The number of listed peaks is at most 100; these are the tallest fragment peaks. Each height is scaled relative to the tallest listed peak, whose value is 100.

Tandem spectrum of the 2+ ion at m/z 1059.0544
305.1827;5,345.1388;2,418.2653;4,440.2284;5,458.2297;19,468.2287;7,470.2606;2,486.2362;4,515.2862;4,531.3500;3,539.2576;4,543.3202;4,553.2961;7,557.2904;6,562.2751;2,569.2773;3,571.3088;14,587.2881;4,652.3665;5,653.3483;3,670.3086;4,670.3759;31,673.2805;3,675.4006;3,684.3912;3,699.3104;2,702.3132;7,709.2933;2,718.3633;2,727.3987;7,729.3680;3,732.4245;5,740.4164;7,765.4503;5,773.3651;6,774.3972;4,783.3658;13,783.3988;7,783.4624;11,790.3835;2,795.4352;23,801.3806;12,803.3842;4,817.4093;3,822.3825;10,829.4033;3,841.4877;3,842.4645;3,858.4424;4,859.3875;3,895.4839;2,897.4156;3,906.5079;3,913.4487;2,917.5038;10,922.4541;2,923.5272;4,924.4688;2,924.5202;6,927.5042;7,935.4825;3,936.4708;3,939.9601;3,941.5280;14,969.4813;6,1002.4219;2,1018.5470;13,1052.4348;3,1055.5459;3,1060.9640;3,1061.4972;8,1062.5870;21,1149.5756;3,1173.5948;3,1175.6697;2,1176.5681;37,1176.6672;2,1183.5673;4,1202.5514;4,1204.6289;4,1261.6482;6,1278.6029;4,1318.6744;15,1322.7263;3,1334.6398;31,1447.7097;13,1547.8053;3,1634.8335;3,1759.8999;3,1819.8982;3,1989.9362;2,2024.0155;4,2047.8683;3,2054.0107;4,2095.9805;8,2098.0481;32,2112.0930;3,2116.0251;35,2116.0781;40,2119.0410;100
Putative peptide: ISEQIVIGTPGTVLDWC[Propionamide]SK (prob. 90%)
Modifications: propionamide on C17
Calculated monoisotopic mass: 2116.0874 Da
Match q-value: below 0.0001
Peak identities: 345.1388 int SEQ; 458.2297 b4; 470.2606 int EQIV; 553.2961 b5-H2O; 571.3088 b5; 652.3665 b6-H2O; 653.3483 b6-NH3; 670.3759 b6; 709.2933 y5; 765.4503 b7-H2O; 783.4624 b7; 822.3825 y6; 923.5272 b9-H2O; 941.5280 b9; 1061.4972 y9-H2O; 1176.5681 y10; 1334.6398 y12; 1447.7097 y13

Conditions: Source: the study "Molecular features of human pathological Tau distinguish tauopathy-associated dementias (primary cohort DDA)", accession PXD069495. This sample is of Homo sapiens origin. Sample conditions: material: cerebral cortex; clinical group: chronic traumatic encephalopathy; extract: sarkosyl-insoluble fraction. Protein cleavage by trypsin. Data were collected on timsTOF Pro.